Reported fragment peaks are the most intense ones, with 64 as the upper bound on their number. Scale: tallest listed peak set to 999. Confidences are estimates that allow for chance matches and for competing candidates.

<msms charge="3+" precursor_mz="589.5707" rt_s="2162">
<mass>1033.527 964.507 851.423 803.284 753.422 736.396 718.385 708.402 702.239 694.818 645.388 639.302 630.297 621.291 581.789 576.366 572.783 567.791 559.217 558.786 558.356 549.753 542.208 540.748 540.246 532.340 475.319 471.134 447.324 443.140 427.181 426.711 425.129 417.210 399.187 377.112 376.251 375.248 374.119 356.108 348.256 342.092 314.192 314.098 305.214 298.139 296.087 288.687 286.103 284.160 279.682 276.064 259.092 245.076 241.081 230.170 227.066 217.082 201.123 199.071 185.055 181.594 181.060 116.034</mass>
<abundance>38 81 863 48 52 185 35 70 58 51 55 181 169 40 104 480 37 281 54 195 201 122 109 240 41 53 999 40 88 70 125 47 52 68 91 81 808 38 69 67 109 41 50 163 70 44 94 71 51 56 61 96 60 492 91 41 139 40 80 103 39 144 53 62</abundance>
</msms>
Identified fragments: 116.034 = y1-H2O, 201.123 = int VT, 241.081 = int EE-H2O, 245.076 = y2-H2O, 259.092 = int EE, 276.064 = int C(cam)D, 305.214 = cleaved tag, 348.256 = a1, 374.119 = y3-H2O, 376.251 = b1, 377.112 = int TC(cam)D, 447.324 = a2, 475.319 = b2, 558.356 = b3-H2O, 576.366 = b3, 708.402 = a4, 718.385 = b4-H2O, 736.396 = b4, 851.423 = b5, 964.507 = b6, 1033.527 = b7-H3PO4
Top hit: (tmtpro)-AVTC(cam)DIS(ph)EDEED [99%]
Formula: C61[13C]7H109N14[15N]2O34PS
Monoisotopic mass: 1765.6926 Da
Precursor error: -1.3 ppm
Bonds covered: 6 of 11
Neutral mass: 1765.690 Da

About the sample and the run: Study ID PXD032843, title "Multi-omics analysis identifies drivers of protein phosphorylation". The specimen is from Mus musculus. Sample details: strain: Collaborative Cross strains (mixed in multiplex); material: heart; treatment: fasted 6 hours; extract: Fe-NTA phosphopeptide enrichment; multiplexed samples: male and female mice of 58 Collaborative Cross strains plus pooled reference. Proteins were proteolysed with trypsin. Peptides were fragmented with HCD.